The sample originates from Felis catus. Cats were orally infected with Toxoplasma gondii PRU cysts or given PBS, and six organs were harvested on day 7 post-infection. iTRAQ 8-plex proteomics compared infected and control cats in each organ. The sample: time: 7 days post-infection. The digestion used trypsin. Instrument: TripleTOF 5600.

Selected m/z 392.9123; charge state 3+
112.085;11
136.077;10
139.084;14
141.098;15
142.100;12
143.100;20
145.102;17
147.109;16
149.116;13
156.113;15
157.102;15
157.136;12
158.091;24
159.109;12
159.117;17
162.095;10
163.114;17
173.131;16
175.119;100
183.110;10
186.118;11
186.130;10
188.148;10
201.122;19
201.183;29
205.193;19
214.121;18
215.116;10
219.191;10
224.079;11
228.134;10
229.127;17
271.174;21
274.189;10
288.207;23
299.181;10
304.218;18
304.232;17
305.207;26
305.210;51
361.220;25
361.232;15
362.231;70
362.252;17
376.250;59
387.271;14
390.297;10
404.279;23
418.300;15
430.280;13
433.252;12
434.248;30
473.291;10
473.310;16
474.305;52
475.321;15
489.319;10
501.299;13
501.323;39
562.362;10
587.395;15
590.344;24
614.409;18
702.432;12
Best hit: (itraq8)-GLDLISVR (confidence 0.50) or (itraq8)-GLDLLSVR (confidence 0.50)
Measured neutral mass: 1175.715 Da
Assigned peaks (best match): 175.119 [y1], 274.189 [y2], 361.220 [y3], 474.305 [y4], 587.395 [y5], 362.231 [b1], 475.321 [b2], 590.344 [b3], 158.091 [y1-NH3]